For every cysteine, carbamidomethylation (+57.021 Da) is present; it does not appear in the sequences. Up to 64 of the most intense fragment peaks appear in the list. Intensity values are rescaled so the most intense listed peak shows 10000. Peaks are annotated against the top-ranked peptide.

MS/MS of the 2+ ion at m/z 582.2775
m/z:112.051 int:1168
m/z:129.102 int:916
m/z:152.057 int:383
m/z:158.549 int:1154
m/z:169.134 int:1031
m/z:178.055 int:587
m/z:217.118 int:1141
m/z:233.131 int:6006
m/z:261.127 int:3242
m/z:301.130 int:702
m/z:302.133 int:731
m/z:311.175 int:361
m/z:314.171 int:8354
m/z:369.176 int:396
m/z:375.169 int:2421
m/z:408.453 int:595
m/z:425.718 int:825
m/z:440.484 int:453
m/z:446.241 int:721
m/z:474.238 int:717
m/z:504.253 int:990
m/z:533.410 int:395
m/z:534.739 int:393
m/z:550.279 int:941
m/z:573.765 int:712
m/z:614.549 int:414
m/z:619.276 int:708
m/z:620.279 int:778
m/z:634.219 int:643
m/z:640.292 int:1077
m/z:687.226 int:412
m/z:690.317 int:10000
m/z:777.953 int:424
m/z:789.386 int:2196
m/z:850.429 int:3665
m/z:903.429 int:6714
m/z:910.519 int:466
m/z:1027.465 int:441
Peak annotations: 129.102 y1-H2O; 233.131 a2; 261.127 b2; 550.279 prec-CH4SO 2+; 573.765 prec-NH3 2+; 903.429 y7
Proposed peptide: M(ox)ISLFDM(ox)FK
P(correct): 0.60
Measured neutral mass: 1162.540 Da

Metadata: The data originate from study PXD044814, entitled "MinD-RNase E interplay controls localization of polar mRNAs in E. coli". The sample originates from Escherichia coli. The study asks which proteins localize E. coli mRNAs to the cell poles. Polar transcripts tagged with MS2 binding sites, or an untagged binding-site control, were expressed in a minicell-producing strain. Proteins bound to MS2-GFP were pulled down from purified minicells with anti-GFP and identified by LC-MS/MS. Sample conditions: strain: chi1488 (minicell-producing); material: minicells (cell poles); extract: anti-GFP pull-down of MS2-GFP-bound RNA, on-bead tryptic digest. Proteins were proteolysed with trypsin. The spectra were recorded on Q Exactive Plus. Charge deconvolution was applied to those fragments whose charge was readable.